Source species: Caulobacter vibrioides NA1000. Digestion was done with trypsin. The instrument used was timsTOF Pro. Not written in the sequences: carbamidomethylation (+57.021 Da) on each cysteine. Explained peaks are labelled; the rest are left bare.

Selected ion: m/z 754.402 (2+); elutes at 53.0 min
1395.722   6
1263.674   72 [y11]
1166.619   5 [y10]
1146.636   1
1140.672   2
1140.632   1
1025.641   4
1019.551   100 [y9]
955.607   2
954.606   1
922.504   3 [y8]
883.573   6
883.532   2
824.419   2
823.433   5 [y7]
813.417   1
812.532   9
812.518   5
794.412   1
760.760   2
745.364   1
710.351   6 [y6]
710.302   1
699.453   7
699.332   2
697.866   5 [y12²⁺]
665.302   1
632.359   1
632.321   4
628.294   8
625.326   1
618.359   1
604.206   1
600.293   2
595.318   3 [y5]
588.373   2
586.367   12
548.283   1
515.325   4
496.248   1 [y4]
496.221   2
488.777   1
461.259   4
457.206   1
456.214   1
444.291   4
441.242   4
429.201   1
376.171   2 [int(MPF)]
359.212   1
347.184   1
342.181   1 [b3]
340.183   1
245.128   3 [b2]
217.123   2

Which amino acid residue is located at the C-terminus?
R, that is, arginine.

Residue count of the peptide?
Residues: 13.

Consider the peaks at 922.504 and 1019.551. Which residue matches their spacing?
Subtraction gives 97.047, which matches the residue mass of proline (P) (97.053).

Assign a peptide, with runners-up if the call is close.
LMPFPVIDVTYGR (0.99)

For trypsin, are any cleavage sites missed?
Missed sites: 0.

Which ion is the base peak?
m/z 1019.551 = y9; the last 9 residues (PVIDVTYGR), charge 1+.

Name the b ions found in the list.
b2 and b3.